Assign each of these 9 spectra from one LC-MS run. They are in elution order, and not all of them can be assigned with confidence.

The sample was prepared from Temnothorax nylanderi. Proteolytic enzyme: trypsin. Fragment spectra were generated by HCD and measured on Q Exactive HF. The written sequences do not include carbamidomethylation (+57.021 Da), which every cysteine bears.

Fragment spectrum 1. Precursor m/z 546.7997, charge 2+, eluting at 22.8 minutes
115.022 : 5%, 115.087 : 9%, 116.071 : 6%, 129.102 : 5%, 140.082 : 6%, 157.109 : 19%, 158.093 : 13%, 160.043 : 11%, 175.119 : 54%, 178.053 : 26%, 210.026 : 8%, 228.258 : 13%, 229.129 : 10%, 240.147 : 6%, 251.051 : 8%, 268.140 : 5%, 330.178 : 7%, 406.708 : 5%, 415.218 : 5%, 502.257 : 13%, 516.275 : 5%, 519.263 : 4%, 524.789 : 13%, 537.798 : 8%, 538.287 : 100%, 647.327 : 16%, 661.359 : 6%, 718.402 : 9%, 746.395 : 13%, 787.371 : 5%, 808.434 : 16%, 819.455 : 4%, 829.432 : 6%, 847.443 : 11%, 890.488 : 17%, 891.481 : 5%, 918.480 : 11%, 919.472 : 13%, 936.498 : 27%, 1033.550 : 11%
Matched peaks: 157.109 (y1-H2O), 158.093 (y1-NH3), 175.119 (y1), 229.129 (y2-NH3), 268.140 (b2-NH3), 330.178 (y3-NH3), 415.218 (b7-H2O++), 519.263 (b4), 537.798 (parent-H2O++), 538.287 (parent-NH3++), 647.327 (b5), 661.359 (y6), 718.402 (a6), 746.395 (b6), 808.434 (y7), 829.432 (b7-H2O), 847.443 (b7), 890.488 (a8), 918.480 (b8), 919.472 (y8-NH3), 936.498 (y8)
Peptide call: RQFSQVTAR (99%)

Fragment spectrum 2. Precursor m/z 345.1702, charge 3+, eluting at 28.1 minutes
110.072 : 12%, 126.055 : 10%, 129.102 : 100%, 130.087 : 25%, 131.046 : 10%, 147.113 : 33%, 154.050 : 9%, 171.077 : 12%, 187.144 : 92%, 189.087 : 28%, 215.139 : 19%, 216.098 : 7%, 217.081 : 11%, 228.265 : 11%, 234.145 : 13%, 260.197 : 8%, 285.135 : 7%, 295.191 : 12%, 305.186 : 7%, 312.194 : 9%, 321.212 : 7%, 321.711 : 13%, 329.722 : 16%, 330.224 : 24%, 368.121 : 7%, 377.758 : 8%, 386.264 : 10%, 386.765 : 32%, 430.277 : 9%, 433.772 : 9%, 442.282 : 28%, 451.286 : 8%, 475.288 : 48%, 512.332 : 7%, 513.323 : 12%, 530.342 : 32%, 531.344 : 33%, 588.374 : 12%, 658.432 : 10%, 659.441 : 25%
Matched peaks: 110.072 (imm. H), 129.102 (y1-H2O), 130.087 (y1-NH3), 147.113 (y1), 234.145 (y2), 305.186 (y3)
Peptide call: TFHDDLASK (90%)

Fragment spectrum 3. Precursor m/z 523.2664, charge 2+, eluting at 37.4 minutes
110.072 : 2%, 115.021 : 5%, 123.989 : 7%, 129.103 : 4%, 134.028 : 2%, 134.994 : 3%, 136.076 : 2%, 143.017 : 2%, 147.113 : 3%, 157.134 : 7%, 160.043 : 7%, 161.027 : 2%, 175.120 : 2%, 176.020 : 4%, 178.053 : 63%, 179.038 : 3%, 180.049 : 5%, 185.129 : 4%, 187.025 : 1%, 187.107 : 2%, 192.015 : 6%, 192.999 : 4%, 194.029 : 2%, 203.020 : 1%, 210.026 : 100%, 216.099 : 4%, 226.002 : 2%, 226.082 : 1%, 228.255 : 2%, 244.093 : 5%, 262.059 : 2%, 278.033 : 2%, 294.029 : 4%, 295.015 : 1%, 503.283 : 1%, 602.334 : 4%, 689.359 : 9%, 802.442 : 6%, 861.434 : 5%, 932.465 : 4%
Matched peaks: 175.120 (y1), 216.099 (a2), 226.082 (b2-H2O), 244.093 (b2), 602.334 (y5), 689.359 (y6), 802.442 (y7)
Peptide call: NELSGQLER (90%)

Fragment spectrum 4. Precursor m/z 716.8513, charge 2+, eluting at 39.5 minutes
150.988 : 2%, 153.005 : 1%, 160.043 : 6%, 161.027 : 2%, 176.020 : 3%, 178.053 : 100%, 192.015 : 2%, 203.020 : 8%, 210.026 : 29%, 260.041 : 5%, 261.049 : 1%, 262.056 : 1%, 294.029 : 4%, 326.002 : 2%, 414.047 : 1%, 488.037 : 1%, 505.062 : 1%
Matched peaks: no ion series assigned
Peptide call: AVNSDGNSAEVELK (60%) or other (40%)

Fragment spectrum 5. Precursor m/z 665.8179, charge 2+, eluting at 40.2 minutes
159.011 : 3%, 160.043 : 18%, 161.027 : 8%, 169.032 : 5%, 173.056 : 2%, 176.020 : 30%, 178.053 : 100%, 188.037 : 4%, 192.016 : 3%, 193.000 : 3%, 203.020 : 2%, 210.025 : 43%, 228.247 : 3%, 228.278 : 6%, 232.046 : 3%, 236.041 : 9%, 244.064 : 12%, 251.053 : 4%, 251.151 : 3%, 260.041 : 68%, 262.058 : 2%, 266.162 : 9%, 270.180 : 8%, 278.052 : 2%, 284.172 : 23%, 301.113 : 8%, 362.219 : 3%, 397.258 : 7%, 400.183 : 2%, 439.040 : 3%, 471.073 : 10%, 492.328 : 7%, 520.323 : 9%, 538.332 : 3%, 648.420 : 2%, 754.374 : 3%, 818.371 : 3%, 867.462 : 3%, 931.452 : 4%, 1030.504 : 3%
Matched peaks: 173.056 (b2), 301.113 (b3), 400.183 (b4), 818.371 (y6), 931.452 (y7), 1030.504 (y8)
Peptide call: DGQVLCHLM(+15.99)NK (90%)

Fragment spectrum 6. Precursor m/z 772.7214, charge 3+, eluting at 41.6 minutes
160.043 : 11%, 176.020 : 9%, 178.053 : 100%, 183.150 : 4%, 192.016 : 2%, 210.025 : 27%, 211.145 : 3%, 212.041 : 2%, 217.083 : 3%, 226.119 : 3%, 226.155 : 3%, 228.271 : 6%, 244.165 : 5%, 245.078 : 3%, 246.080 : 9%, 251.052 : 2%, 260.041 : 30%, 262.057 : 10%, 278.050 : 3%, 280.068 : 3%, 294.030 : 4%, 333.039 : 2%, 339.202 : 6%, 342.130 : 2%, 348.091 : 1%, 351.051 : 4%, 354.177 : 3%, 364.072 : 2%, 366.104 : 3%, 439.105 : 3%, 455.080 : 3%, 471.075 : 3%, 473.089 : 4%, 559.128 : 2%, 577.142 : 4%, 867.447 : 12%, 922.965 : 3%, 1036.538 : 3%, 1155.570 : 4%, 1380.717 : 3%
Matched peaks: 217.083 (a2), 226.155 (y2-H2O), 244.165 (y2), 245.078 (b2), 342.130 (b3), 867.447 (y16++), 922.965 (y17-NH3++), 1036.538 (y19++), 1155.570 (y11), 1380.717 (y13)
Peptide call: DEPLQPQQPKPASEEAQAQPK (90%)

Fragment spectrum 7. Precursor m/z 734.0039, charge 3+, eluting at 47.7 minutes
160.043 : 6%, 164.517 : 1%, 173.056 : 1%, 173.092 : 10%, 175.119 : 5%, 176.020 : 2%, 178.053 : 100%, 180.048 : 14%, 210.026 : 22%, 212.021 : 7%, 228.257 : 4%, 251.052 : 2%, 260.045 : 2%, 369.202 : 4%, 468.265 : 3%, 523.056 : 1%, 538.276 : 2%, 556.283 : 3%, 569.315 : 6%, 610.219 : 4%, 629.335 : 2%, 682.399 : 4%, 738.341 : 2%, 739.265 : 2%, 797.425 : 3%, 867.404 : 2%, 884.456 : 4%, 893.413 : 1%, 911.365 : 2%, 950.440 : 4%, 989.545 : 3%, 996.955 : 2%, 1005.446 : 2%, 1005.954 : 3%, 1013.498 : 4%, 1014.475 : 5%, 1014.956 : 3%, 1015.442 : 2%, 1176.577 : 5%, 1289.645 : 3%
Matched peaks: 173.092 (b2), 175.119 (y1), 369.202 (y3), 468.265 (y4), 569.315 (y5), 682.399 (y6), 797.425 (y7), 884.456 (y8), 1005.446 (y18-H2O++), 1005.954 (y18-NH3++), 1013.498 (y9), 1176.577 (y10), 1289.645 (y11)
Peptide call: TAEGGNDHEIYESDLTVGHR (99%)

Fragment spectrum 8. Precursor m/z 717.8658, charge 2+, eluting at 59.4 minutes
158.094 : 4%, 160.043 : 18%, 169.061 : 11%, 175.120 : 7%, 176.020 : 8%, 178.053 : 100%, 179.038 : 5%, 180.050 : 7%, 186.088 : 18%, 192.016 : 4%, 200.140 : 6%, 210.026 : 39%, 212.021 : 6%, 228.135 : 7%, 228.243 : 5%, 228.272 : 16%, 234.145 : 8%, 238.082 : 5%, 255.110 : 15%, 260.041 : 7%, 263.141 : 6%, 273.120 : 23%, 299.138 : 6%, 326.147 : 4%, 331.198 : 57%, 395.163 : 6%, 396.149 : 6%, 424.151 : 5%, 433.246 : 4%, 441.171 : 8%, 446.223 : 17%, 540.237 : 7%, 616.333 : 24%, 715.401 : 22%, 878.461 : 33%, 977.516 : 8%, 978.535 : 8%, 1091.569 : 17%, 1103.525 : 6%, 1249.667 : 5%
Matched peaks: 158.094 (a2), 169.061 (b2-NH3), 186.088 (b2), 234.145 (y2), 255.110 (b3-H2O), 263.141 (internal-VY), 273.120 (b3), 326.147 (b4-H2O), 331.198 (y3), 433.246 (internal-YVGI), 441.171 (b5-NH3), 446.223 (y4), 540.237 (b6-NH3), 616.333 (y6), 715.401 (y7), 878.461 (y8), 977.516 (y9), 1091.569 (y10), 1249.667 (y12)
Peptide call: ANSANVYVGIDPSK (99%)

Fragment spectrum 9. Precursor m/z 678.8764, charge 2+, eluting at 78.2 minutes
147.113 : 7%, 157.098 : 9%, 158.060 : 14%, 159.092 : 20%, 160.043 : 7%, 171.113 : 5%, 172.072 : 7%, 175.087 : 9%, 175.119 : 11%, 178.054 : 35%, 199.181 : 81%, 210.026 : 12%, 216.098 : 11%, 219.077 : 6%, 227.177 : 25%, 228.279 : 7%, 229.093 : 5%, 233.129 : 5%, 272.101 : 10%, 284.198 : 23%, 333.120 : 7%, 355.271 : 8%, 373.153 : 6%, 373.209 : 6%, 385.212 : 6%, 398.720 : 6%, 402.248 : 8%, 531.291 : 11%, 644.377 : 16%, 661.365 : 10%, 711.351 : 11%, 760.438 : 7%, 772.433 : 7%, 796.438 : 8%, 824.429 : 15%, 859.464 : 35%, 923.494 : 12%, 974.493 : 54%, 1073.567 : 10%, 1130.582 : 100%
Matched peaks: 157.098 (internal-GV), 171.113 (internal-IG), 175.119 (y1), 199.181 (a2), 216.098 (internal-SQ), 227.177 (b2), 284.198 (b3), 385.212 (internal-IGVD), 402.248 (y3), 531.291 (y4), 644.377 (y5), 772.433 (y6), 859.464 (y7), 974.493 (y8), 1073.567 (y9), 1130.582 (y10)
Peptide call: LIGVDSQLENIR (99%)